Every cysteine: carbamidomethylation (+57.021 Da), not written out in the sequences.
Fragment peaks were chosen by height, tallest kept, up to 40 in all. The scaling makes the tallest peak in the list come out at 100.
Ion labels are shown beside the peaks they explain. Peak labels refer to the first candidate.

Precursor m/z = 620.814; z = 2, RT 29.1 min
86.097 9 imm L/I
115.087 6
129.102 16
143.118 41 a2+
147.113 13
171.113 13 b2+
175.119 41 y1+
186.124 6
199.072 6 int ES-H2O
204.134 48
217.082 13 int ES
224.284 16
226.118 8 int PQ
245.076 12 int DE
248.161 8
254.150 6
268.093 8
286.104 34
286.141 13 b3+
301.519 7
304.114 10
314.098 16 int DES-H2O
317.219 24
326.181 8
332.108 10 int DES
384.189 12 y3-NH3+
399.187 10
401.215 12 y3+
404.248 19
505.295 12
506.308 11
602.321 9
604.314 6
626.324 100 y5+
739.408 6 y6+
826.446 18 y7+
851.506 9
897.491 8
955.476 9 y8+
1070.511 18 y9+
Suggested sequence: AVDESIPQPER
Match probability: 99%
Modifications: none
Intensity explained: 55%
Protein match: Elongation factor Tu (tuf, A0ABY6ICY7)
Protein positions: 197-207

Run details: The sample originates from Streptomyces peucetius subsp. caesius. Enzymatic digestion was performed using trypsin. For these measurements the instrument was Q Exactive HF and fragmentation was done by HCD.